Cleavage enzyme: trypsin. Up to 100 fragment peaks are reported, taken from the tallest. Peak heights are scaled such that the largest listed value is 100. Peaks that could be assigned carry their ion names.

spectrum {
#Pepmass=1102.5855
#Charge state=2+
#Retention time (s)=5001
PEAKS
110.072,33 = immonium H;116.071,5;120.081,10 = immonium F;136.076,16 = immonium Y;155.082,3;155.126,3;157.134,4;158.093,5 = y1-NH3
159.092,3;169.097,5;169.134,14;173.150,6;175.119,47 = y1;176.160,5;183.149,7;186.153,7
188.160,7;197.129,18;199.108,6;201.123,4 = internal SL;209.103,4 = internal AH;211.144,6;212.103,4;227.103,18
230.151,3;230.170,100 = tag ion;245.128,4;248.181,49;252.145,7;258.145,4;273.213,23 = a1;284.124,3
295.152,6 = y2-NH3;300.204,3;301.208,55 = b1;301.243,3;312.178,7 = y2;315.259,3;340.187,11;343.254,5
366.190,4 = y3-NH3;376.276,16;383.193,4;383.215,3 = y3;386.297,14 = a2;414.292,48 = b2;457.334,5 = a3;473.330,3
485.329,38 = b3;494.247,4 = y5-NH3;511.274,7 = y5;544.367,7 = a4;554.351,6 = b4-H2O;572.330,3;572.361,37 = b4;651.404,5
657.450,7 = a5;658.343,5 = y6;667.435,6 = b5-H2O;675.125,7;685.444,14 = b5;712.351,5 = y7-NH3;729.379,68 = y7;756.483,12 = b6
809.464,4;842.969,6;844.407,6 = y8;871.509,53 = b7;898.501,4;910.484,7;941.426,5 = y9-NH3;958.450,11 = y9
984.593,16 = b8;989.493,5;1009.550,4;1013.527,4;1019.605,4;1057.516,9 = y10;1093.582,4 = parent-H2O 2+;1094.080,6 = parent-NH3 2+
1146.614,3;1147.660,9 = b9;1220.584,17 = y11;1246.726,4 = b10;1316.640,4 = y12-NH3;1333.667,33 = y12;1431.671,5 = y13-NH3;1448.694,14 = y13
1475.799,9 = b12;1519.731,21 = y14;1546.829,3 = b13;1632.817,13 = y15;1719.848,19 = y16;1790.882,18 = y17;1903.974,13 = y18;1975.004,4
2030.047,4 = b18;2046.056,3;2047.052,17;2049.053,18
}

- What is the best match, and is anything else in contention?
  (tmt)-ALASLADIYVNDAFGAAHR
Assignment confidence: 99%